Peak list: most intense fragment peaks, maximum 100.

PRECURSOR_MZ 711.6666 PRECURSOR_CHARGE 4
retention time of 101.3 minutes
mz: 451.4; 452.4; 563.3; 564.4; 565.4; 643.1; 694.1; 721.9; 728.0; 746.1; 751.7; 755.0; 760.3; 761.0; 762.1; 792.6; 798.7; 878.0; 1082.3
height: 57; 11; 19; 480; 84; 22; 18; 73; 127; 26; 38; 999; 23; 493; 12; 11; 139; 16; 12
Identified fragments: 451.4 is y(1) +K[+304.2071], 564.4 is y(2) +L, 643.1 is b(9) 2+, 452.4 is y(1) isotope, 565.4 is y(2) isotope
Top candidate: [+304.2071]-STQAPLIIRPDSGNPLDTVLK[+304.2071] (prob. 90%)
Modified residues: a TMTpro tag on the N-terminus and a TMTpro tag on K21
Theoretical neutral mass: 2842.6413 Da
Error: -1.4 ppm
Bonds covered: 3 of 20
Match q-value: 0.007
Order not shown by the fragments: S1-R9, P10-V19

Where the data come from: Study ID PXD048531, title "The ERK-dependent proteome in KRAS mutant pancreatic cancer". The sample was taken from Homo sapiens. Experimental condition: material: cultured cells; health: pancreatic ductal adenocarcinoma (KRAS mutant); extract: total peptides (global proteome); multiplexed conditions: SCH772984 1 uM vs vehicle (DMSO), 1 h and 24 h; fraction: 16. Digest: trypsin. Mass spectrometer Orbitrap Fusion Lumos, fragmentation CID. The fragment scans are low resolution (about ±0.5 m/z).